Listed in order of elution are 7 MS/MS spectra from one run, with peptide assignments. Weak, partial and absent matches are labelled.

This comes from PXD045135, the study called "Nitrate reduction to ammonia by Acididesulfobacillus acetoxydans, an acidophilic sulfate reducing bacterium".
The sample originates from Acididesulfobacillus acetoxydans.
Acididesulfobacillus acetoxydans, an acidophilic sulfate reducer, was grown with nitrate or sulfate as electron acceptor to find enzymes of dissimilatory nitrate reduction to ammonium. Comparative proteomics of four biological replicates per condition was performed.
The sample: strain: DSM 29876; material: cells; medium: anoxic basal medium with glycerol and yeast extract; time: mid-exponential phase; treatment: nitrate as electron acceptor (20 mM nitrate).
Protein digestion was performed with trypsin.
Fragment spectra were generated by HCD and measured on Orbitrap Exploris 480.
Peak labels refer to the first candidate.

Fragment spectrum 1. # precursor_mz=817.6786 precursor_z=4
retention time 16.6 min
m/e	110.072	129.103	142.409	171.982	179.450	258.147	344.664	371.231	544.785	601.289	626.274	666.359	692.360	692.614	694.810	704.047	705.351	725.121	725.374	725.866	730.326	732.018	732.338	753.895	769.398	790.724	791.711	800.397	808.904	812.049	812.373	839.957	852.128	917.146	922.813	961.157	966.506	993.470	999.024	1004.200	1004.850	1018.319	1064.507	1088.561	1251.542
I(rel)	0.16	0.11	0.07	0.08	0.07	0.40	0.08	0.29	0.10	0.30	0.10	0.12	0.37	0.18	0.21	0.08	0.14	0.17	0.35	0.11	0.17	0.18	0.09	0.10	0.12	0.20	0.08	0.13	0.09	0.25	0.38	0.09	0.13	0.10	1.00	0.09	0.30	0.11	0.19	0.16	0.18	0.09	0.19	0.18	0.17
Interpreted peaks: 1088.561 y10+, 544.785 y10++, 999.024 y19++, 666.359 y19+++, 852.128 y24+++, 922.813 y26+++ +PD, 966.506 y27+++ +M, 1004.200 y28+++ +I, 258.147 b3+ +SGI, 371.231 b4+ +I, 601.289 y5-NH3+, 732.338 y6-NH3+
Match: SGIIMPDTAKEKPQEGEVVAVGPGKMEKGER
How sure: 0.60
Lower-ranked matches: another sequence or form, 0.40
Precursor neutral mass: 3266.685 Da

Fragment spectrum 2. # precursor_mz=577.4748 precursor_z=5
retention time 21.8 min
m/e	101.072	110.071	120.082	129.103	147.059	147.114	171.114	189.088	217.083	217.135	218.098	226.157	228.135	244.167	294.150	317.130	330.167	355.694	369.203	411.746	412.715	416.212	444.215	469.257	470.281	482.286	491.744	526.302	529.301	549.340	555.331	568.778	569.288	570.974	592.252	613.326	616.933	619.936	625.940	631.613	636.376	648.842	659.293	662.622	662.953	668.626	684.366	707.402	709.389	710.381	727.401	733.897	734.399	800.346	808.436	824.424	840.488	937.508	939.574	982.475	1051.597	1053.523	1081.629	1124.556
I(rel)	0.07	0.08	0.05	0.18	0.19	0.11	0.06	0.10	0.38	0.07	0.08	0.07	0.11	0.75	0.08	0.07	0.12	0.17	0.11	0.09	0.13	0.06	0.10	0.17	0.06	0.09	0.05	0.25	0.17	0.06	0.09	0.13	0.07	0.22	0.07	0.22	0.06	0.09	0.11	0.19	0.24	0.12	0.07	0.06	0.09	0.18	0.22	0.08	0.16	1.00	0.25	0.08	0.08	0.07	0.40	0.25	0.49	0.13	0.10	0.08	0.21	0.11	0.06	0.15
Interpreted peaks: 147.114 y1+ +K, 549.340 y5+, 636.376 y6+ +S, 294.150 b3+ +GVH, 592.252 b16+++, 625.940 b17+++ +T, 668.626 b18+++ +Q, 129.103 a2+, 101.072 immonium Q, 110.071 immonium H, 120.082 immonium F
Match: GVHPETGENDQRHSDDTQPFSALAFK
How sure: 0.90
Lower-ranked matches: none
Precursor error: +5.4 ppm | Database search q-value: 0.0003 | Protein: Elongation factor G (fusA, A0A8S0W1Y7) | Precursor neutral mass: 2882.338 Da

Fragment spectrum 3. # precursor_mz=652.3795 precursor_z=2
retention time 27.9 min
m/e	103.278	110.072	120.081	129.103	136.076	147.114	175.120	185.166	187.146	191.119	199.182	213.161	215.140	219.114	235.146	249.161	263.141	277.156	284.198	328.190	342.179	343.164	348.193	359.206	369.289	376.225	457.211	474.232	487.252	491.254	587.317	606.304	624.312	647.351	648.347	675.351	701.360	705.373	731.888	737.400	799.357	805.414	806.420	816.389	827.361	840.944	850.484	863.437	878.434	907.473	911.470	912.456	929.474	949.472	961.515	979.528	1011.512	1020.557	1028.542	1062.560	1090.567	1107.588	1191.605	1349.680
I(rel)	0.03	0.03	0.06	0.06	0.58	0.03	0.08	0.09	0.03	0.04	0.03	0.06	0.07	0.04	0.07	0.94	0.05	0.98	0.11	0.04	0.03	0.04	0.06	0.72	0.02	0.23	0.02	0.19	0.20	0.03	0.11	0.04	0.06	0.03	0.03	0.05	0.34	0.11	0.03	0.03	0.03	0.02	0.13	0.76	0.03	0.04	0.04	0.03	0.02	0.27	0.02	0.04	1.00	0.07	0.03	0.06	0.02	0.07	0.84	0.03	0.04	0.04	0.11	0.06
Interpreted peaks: 175.120 y1+ +R, 648.347 y6+, 705.373 y7+ +G, 806.420 y8+ +T, 907.473 y9+ +T, 1020.557 y10+ +I, 284.198 b3+ +LGL, 587.317 y12-NH3++
Match: LGLITTGGTIAMR
How sure: 0.90
Lower-ranked matches: none
Precursor error: +8.8 ppm | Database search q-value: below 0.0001 | Protein: asparaginase (DEACI_1809, A0A8S0XBE9) | Precursor neutral mass: 1302.744 Da
Another precursor seems to contribute: LYAFINQQEILHPNEK/3 at m/z 653.02, with 147.114 y1+, 277.156 b2+, 348.193 b3+, 487.252 y4+, 624.312 y5+, 737.400 y6+, 850.484 y7+, 979.528 y8+, 1107.588 y9+, 1349.680 y11+

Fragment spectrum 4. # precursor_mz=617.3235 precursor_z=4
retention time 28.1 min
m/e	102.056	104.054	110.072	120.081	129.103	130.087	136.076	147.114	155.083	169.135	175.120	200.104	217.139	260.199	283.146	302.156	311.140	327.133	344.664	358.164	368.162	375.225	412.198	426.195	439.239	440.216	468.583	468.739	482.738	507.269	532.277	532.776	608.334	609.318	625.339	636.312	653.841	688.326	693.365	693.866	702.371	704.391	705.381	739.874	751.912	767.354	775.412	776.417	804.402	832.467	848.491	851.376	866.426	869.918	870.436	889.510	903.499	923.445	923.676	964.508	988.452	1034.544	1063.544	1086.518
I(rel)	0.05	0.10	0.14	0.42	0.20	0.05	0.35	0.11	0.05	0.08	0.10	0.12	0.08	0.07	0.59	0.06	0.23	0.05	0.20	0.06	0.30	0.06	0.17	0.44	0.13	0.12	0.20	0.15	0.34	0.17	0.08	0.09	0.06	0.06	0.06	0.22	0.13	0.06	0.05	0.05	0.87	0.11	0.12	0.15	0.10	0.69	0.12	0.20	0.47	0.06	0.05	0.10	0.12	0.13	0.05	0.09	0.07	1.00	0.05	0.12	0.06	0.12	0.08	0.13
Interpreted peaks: 147.114 y1+ +K, 964.508 y9+, 625.339 y12++ +LGD, 653.841 y13++ +G, 702.371 y14++ +P, 468.583 y14+++, 751.912 y15++ +V, 688.326 b6+, 344.664 b6++, 851.376 b7+ +Y, 426.195 b7++, 482.738 b8++ +I, 1063.544 b9+ +V, 532.277 b9++, 609.318 b11++ +PG, 129.103 y1-H2O+, 130.087 y1-NH3+, 693.365 y14-H2O++, 693.866 y14-NH3++, 440.216 internal-PGLGD, 102.056 immonium E, 110.072 immonium H, 120.081 immonium F, 136.076 immonium Y, 532.776 b9++ isotope
Match: HLNEHGYIVPGLGDAGDRLFGTK
How sure: 0.90
Lower-ranked matches: none
Precursor error: +8.0 ppm | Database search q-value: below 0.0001 | Protein: Uracil phosphoribosyltransferase (upp, A0A8S0W1Q9) | Precursor neutral mass: 2465.265 Da
Another precursor seems to contribute: FYGVMEGQFR/2 at m/z 617.29, with 175.120 y1+, 311.140 b2+, 368.162 b3+, 507.269 y4+, 636.312 y5+, 767.354 y6+, 866.426 y7+, 923.445 y8+

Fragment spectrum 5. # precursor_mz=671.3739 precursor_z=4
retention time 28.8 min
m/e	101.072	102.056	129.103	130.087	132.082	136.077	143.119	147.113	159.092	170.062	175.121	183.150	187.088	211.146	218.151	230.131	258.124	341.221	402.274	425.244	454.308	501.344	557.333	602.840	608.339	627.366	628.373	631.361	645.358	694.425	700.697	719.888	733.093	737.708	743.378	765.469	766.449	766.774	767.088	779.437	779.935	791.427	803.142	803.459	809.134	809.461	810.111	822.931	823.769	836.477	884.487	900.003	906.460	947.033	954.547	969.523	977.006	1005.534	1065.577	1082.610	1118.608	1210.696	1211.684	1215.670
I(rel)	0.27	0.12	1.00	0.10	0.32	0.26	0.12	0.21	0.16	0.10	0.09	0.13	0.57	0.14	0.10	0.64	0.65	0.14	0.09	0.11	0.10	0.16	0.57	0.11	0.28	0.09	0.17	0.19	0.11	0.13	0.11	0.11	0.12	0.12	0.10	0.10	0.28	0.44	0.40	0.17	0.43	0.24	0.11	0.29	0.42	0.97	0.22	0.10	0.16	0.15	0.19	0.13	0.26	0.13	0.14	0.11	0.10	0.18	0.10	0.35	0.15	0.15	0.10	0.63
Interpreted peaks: 147.113 y1+ +K, 557.333 y5+, 628.373 y6+ +A, 791.427 y7+ +Y, 906.460 y8+ +D, 1005.534 y9+ +V, 1118.608 y10+ +L, 1215.670 y11+ +P, 608.339 y11++, 779.437 y14++ +TIK, 900.003 y17++ +PGS, 766.449 y21+++, 809.134 y22+++ +Q, 258.124 b2+ +AW, 884.487 b7+, 631.361 b17+++, 129.103 y1-H2O+, 130.087 y1-NH3+, 230.131 a2+, 425.244 internal-PLVD, 101.072 immonium Q, 102.056 immonium E, 136.077 immonium Y, 159.092 immonium W
Match: AWQTLRQPGSTIKPLVDYAPALEK
How sure: 0.90
Lower-ranked matches: none
Precursor error: +4.6 ppm | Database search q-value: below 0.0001 | Protein: Penicillin-binding protein 1A (DEACI_2858, A0A8S0Y3L3) | Precursor neutral mass: 2681.466 Da

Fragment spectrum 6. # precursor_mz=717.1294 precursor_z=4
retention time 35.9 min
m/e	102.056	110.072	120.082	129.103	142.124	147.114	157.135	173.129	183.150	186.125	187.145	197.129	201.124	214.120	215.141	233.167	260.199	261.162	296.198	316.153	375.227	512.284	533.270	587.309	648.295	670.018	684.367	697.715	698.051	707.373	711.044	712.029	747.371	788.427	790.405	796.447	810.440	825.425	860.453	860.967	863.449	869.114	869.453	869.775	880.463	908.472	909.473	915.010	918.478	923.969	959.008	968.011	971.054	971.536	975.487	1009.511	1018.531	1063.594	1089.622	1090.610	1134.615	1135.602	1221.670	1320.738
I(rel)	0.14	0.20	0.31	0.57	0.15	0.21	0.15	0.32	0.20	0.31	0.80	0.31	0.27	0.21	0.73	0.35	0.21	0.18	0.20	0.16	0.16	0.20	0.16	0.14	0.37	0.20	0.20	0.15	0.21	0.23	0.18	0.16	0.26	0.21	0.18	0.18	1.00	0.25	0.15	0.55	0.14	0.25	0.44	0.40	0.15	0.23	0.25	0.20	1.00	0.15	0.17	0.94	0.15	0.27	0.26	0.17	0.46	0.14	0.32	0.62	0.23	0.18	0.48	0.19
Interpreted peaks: 533.270 y5+, 648.295 y6+ +D, 747.371 y7+ +V, 860.453 y8+ +L, 975.487 y9+ +D, 880.463 y16++, 587.309 y16+++, 201.124 b2+ +LS, 316.153 b3+ +D, 173.129 a2+, 102.056 immonium E, 120.082 immonium F
Match: LSDRYISDRFLPDKAIDLVDEAASR
How sure: 0.90
Lower-ranked matches: none
Precursor error: +7.6 ppm | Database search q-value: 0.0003 | Protein: ATP-dependent Clp protease ATP-binding subunit signature (DEACI_0692, A0A8S0VVS2) | Precursor neutral mass: 2864.488 Da
Another precursor seems to contribute: ITVDTPAMVSAFKYLHDLK/3 at m/z 717.06, with 147.114 y1+, 215.141 b2+, 260.199 y2+, 375.227 y3+, 512.284 y4+, 1063.594 y8+, 1221.670 y10+, 1320.738 y11+

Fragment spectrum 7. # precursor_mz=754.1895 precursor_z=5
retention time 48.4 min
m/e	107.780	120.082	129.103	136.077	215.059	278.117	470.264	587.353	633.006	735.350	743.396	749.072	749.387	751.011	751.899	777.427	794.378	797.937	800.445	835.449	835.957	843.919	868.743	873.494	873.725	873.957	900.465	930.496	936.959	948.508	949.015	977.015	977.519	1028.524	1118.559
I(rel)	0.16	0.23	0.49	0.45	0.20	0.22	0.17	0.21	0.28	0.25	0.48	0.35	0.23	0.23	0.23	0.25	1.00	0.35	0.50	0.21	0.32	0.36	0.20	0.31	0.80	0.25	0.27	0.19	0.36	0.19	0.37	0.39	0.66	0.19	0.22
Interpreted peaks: 743.396 y13++, 835.449 y15++ +AL, 948.508 y17++ +PE, 977.015 y18++ +G, 794.378 b15++, 843.919 b16++ +V, 120.082 immonium F, 835.957 y15++ isotope, 949.015 y17++ isotope, 977.519 y18++ isotope
Match: TKAGLFDVSHMGEVDVQGPEALAFVNHLITNDVSR
How sure: 0.60
Lower-ranked matches: another sequence or form, 0.40
Precursor neutral mass: 3765.911 Da